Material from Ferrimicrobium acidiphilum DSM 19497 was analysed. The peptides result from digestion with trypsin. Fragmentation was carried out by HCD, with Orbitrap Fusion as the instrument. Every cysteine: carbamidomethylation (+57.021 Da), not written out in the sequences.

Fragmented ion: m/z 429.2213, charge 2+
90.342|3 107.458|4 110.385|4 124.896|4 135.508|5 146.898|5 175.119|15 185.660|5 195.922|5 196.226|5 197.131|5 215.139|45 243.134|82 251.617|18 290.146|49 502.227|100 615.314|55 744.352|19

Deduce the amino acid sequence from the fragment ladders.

For the precursor at m/z 429.2213 in charge state 2+, the neutral mass is 856.428 Da.

y series read C-terminus first; origin at water plus a proton (19.018):
y1 175.119: +156.101 = R
y2 290.146: +115.027 = D
y4 502.227: +212.081 = perhaps D + P (order unknown)
y5 615.314: +113.087 = L/I
y6 744.352: +129.038 = E
MH+ - last y ion: 113.08 = L/I

Together the steps give LEL<gap 212.081>DR, with each open stretch written as its mass. Read L as L or I.

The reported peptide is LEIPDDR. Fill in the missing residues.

Gap 212.081 -> PD (212.080)
Its calculated mass is 856.429 Da, and the precursor gives 856.428.

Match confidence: almost certain
Peaks accounted for: 175.119: y1 | 215.139: a2 | 243.134: b2 | 251.617: y4^2+ | 290.146: y2 | 502.227: y4 | 615.314: y5 | 744.352: y6